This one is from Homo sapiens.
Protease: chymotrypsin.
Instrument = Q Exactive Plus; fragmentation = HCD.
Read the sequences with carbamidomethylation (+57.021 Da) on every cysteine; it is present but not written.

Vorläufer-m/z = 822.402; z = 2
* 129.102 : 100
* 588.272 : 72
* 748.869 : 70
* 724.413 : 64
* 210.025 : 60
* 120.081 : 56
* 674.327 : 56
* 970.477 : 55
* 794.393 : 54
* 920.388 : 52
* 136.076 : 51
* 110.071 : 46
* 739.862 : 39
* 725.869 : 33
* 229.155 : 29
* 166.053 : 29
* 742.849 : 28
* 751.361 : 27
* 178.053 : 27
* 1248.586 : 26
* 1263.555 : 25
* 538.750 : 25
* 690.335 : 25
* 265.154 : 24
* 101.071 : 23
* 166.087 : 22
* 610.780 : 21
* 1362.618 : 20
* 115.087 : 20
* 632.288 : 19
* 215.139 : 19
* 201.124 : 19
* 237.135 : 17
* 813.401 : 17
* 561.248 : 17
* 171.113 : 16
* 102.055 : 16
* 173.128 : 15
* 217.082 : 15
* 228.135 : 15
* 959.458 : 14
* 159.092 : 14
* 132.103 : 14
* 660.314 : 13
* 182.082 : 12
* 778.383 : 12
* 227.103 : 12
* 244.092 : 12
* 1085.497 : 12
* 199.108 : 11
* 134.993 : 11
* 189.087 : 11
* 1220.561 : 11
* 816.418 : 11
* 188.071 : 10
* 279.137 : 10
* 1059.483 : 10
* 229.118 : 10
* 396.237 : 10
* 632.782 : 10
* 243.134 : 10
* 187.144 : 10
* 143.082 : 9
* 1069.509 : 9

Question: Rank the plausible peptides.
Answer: {"AAPRYDMDRFGVVF": "confident"}

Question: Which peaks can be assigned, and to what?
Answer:
- 115.087: a2
- 120.081: immonium F
- 136.076: immonium Y
- 143.082: b2
- 166.087: y1
- 265.154: y2
- 396.237: b4
- 538.750: b9++
- 632.288: b11-NH3++
- 674.327: b6
- 690.335: b12++
- 724.413: y6
- 739.862: b13++
- 742.849: y12-NH3++
- 751.361: y12++
- 778.383: y13-NH3++
- 813.401: parent-H2O++
- 920.388: b8
- 970.477: y8
- 1059.483: b9-NH3
- 1085.497: y9
- 1248.586: y10
- 1263.555: b11-NH3
- 1362.618: b12-NH3

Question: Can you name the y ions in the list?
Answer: y1, y2, y6, y8, y9, y10 and y12.

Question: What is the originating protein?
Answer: NADH dehydrogenase [ubiquinone] iron-sulfur protein 7, mitochondrial (NDUFS7, O75251), residues 97 to 110.

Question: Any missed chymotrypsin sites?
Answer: The enzyme failed to cut after Y5 and F10, giving a count of 2.